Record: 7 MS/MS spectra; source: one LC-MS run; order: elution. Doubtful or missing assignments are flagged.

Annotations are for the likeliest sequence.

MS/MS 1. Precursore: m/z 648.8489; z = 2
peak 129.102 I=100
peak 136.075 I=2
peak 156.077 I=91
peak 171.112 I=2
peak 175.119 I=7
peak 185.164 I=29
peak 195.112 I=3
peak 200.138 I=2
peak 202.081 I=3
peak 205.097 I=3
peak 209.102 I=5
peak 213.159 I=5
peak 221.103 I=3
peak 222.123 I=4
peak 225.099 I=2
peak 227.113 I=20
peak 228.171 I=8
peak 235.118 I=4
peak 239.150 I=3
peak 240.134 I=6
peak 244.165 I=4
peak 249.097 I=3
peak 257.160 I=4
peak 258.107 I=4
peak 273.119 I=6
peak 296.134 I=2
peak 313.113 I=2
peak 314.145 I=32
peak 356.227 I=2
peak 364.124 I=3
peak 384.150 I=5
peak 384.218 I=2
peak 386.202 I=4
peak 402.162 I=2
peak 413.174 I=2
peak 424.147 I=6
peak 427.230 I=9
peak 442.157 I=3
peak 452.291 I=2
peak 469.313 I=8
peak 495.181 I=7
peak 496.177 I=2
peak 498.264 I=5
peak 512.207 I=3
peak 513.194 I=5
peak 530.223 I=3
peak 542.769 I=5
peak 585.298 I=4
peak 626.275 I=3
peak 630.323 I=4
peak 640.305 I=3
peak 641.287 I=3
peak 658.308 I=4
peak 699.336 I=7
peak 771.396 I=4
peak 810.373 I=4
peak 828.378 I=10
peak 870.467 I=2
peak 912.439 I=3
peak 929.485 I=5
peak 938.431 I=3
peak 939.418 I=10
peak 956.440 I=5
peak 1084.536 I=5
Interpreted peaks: y1 156.077; y2 227.113; y3 314.145; y4 427.230; y5 498.264; y6 585.298; y7 699.336; y8 828.378; y9 956.440; y10 1084.536; y10²⁺ 542.769; b2 213.159; b4 469.313; b8 870.467; y2-H2O 209.102; y3-H2O 296.134; y8-H2O 810.373; y9-H2O 938.431; y9-NH3 939.418; a2 185.164; internal NS 202.081; internal VK 228.171; internal KQ 257.160; internal QE 258.107; internal NSA 273.119; internal VKQ 356.227; internal KQE 386.202; internal ENSA 402.162
Ranked matches:
* IVKQENSAISAH: almost certain
Chemical formula: C55H93N17O19 | Peptide ends: one end was not made by the enzyme

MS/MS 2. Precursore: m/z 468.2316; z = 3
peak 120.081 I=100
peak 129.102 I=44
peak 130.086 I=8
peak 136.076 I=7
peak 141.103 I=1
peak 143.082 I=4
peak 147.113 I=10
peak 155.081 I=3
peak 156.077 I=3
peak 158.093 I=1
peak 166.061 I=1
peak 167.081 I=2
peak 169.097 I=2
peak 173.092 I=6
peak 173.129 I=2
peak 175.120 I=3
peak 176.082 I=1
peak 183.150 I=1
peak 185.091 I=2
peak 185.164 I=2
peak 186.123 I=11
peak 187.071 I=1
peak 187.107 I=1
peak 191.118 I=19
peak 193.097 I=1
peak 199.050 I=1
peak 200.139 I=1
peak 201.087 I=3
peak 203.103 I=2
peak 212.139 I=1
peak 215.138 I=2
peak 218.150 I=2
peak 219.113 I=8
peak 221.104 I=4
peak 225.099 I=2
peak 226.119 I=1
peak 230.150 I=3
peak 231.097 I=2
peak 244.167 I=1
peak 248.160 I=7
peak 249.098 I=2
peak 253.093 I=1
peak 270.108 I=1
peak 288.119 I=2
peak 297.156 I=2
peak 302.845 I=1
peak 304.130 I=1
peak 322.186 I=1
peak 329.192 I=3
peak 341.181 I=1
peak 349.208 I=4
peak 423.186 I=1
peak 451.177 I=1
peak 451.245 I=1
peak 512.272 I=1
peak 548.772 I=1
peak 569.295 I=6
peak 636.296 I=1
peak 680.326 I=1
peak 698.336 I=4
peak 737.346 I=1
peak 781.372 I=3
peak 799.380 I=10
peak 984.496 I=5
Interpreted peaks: y1 147.113; y2 248.160; y3 349.208; y4 512.272; y5 569.295; y6 698.336; y7 799.380; y9 984.496; b2 219.113; y1-H2O 129.102; y1-NH3 130.086; y2-H2O 230.150; y6-H2O 680.326; y7-H2O 781.372; a2 191.118; internal AA 143.082; internal AE-CO 173.092; internal TT-H2O 185.091; internal GK 186.123; internal EG 187.071; internal AE 201.087; internal TT 203.103; internal TE 231.097; internal TEG-H2O 270.108; internal TEG 288.119; internal GYTT 423.186; imm(F) 120.081; imm(Y) 136.076
Ranked matches:
* FAAEGKTEGYTTK: almost certain
Chemical formula: C62H95N15O22 | Peptide ends: one end was not made by the enzyme

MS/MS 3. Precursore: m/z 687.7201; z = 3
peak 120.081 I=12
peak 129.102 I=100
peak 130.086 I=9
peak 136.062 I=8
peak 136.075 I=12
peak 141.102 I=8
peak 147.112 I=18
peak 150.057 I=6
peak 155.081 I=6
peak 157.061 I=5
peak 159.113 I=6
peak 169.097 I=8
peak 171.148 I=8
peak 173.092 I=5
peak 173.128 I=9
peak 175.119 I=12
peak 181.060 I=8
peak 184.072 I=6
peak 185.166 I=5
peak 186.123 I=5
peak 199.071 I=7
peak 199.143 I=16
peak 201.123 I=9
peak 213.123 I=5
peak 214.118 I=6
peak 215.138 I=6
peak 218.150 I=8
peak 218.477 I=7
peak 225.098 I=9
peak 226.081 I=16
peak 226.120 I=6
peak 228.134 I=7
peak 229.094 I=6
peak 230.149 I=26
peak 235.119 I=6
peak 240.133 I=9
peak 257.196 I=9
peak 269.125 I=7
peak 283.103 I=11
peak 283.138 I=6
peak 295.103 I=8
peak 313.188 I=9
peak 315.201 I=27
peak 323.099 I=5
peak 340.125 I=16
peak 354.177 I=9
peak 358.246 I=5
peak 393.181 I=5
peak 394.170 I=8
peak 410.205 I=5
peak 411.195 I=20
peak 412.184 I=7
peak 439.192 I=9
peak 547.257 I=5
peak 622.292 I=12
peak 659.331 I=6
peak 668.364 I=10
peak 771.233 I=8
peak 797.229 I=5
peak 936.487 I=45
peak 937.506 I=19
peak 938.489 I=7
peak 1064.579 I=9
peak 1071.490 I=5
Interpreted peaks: y1 147.112; y2 218.150; y3 315.201; y6 668.364; y9 936.487; y10 1064.579; y1-H2O 129.102; y1-NH3 130.086; y2-NH3 201.123; b2-H2O 226.081; b3-H2O 283.103; b4-H2O 340.125; b5-H2O 439.192; internal GGV 214.118; internal NGG 229.094; internal PGN 269.125; internal GGVV 313.188; internal PQQ 354.177; internal TKK 358.246; internal PGNPQQ 622.292
Ranked matches:
* ENGGVVVITKKPGNPQQPAK: highly likely
Chemical formula: C90H153N27O28 | Peptide ends: one end was not made by the enzyme

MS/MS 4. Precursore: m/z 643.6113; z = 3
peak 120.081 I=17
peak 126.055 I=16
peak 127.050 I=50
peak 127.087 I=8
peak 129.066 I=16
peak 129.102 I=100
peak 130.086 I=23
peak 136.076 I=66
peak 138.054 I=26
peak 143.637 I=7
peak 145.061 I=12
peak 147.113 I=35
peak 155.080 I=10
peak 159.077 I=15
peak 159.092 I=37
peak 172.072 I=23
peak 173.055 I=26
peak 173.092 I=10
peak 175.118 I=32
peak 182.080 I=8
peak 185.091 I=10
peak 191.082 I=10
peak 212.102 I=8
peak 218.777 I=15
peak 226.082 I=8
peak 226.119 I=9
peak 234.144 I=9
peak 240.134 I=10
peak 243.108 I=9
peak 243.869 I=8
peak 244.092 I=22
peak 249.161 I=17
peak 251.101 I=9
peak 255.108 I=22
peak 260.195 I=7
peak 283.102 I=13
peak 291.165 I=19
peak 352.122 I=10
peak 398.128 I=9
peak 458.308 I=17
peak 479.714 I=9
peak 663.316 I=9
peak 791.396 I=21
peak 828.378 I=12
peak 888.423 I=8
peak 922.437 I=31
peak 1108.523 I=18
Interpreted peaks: y1 147.113; y2 234.144; y3 291.165; y7 791.396; y8 922.437; y9 1108.523; b2 173.055; b3 244.092; y1-H2O 129.102; y1-NH3 130.086; b3-H2O 226.082; b4-H2O 283.102; b5-NH3 398.128; a2 145.061; internal AGN 243.108; imm(Y) 136.076; imm(W) 159.092
Ranked matches:
* GDAGNGADYWMSRQEGSK: highly likely
Chemical formula: C79H117N25O30S | Peptide ends: one end was not made by the enzyme

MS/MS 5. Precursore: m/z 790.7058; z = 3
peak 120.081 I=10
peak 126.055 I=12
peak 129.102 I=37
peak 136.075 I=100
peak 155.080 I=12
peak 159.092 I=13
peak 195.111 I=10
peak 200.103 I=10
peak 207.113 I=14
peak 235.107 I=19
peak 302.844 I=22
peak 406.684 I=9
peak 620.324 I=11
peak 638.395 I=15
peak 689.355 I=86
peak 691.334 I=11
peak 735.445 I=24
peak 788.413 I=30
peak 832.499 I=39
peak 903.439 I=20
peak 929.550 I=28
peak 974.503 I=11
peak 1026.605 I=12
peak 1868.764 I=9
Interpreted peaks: y7 689.355; y8 788.413; y9 903.439; y10 974.503; b3 200.103; internal YA-CO 207.113; internal YA 235.107; imm(Y) 136.075
Ranked matches:
* AAGAEGAAENVGYAYADVPSTSAAR picked at isotope +1: about even

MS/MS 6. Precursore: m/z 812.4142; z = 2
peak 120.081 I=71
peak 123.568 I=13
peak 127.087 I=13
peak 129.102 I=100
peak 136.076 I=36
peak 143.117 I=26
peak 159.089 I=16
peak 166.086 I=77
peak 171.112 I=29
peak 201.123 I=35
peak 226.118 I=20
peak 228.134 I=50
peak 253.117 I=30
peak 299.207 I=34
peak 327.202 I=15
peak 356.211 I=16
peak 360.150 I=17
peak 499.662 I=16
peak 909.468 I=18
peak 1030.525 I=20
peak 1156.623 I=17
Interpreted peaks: y1 166.086; y2 253.117; b2 171.112; b3 228.134; b4 327.202; a2 143.117; a4 299.207; internal SI 201.123; internal SSAN 360.150; imm(F) 120.081
Ranked matches:
* GLGVSSANKESIVESF: highly likely
Chemical formula: C70H114N18O26 | Protein match: Eukaryotic translation initiation factor 6 (TIF6, A0AAN5YUL0) | Location: 231-246 | Peptide ends: one end was not made by the enzyme

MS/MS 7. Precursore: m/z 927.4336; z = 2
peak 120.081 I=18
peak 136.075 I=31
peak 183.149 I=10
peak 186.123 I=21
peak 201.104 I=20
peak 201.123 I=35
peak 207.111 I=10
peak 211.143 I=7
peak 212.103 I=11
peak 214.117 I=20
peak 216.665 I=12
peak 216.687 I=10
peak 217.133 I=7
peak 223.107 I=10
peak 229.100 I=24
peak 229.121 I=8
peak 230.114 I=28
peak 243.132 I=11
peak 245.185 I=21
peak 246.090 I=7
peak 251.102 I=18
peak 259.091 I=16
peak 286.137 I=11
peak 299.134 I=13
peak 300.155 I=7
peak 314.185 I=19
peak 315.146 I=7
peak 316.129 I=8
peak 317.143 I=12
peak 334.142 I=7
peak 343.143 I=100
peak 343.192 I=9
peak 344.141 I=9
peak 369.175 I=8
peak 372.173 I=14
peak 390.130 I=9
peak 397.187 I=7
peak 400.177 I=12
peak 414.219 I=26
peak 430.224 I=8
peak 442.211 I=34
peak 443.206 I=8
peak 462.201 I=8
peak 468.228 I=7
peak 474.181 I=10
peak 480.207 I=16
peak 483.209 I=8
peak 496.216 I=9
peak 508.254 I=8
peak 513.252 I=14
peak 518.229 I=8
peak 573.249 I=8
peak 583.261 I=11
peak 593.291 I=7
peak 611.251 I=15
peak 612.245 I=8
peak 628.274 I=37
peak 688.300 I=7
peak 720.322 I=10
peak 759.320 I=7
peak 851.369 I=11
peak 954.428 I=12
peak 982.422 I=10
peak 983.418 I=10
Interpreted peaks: y2 245.185; b2 251.102; b4 480.207; b5 593.291; b7 851.369; b8 982.422; b3-H2O 334.142; b4-H2O 462.201; a2 223.107; imm(Y) 136.075; b8+i 983.418
Ranked matches:
* YSTQIEEMPMNVADLI: highly likely
Chemical formula: C80H128N18O28S2 | Peptide ends: one end was not made by the enzyme

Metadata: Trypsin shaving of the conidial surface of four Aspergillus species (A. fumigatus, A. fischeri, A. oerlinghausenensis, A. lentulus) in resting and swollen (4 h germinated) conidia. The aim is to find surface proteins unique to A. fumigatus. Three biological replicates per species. Sample details: material: conidial surface peptides (trypsin shaving); medium: potato dextrose agar. The proteins were cleaved with trypsin. The mass spectrometer was Q Exactive HF.